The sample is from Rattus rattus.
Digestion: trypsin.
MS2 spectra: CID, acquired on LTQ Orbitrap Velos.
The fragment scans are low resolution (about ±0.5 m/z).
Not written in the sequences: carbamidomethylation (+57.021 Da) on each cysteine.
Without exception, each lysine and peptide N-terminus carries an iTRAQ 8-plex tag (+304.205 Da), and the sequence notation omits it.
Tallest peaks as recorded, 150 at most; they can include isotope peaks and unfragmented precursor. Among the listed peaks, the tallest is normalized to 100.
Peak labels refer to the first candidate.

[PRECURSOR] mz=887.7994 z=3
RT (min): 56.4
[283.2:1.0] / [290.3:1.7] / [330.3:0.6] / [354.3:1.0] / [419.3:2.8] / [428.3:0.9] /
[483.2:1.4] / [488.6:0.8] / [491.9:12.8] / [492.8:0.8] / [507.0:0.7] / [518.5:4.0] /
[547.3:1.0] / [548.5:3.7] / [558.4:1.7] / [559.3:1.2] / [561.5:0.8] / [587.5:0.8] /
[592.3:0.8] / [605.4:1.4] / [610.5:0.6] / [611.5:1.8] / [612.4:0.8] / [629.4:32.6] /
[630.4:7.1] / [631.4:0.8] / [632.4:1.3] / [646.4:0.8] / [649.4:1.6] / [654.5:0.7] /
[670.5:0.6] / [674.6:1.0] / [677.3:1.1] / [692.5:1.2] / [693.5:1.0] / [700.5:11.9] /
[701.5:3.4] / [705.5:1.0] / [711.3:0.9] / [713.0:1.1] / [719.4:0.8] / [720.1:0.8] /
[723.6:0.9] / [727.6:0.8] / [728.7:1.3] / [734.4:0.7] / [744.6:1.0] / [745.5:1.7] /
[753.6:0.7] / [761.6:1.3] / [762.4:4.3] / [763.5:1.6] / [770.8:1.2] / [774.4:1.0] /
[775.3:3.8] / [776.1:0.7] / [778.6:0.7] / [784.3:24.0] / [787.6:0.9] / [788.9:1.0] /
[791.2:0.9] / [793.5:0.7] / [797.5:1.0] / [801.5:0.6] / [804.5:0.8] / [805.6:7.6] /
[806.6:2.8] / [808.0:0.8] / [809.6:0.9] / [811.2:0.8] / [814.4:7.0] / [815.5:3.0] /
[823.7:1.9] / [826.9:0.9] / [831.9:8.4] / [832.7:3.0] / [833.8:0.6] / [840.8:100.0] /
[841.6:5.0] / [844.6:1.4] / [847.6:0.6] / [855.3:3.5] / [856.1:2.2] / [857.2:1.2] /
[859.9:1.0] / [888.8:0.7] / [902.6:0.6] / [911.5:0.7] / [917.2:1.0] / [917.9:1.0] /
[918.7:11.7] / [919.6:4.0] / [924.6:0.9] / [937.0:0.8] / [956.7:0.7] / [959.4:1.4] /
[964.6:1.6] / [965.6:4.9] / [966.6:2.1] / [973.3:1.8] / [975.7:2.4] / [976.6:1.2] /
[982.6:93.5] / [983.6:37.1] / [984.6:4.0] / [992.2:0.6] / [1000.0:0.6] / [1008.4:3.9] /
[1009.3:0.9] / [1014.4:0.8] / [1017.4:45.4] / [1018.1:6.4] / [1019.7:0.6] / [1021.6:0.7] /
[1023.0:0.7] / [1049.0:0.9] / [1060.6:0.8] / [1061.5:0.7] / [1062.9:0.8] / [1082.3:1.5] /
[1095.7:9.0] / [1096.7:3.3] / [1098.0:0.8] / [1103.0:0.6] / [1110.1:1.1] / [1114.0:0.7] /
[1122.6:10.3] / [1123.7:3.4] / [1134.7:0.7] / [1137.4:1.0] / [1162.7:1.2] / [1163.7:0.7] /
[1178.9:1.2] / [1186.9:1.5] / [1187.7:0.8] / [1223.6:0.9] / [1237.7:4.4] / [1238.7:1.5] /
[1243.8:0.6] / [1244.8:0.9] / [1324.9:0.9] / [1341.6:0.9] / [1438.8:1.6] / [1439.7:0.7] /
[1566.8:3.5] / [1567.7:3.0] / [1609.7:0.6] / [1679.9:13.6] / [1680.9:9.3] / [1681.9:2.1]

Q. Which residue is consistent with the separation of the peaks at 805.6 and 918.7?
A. Peak-to-peak difference 113.1; matches leucine or isoleucine (L/I), residue mass 113.1.

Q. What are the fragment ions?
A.
- 629.4: y5
- 700.5: y6 +A
- 814.4: y7 +N
- 982.6: y9 +PA
- 491.9: y9++
- 1095.7: y10 +L
- 548.5: y10++
- 518.5: b2 +NV
- 805.6: b5 +SSI
- 918.7: b6 +L
- 975.7: b7 +G
- 1237.7: b9 +FD
- 1566.8: b12 +SNQ
- 784.3: b12++
- 1679.9: b13 +L
- 840.8: b13++
- 1017.4: b17++
- 965.6: y9-NH3
- 831.9: b13-H2O++ or b13-NH3++
- 630.4: y5 13C
- 701.5: y6 13C
- 806.6: b5 13C
- 815.5: y7 13C
- 919.6: b6 13C
- 966.6: y9-NH3 13C
- 976.6: b7 13C
- 983.6: y9 13C
- 1096.7: y10 13C
- 1238.7: b9 13C
- 1567.7: b12 13C
- 1680.9: b13 13C

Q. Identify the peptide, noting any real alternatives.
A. NVSSILGFDSNQLPANAPIEDR
Confidence: secure, 99%

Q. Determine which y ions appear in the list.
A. y5, y6, y7, y9 and y10.

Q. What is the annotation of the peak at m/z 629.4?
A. That peak, m/z 629.4, is y5: the last 5 residues (PIEDR), charge 1+.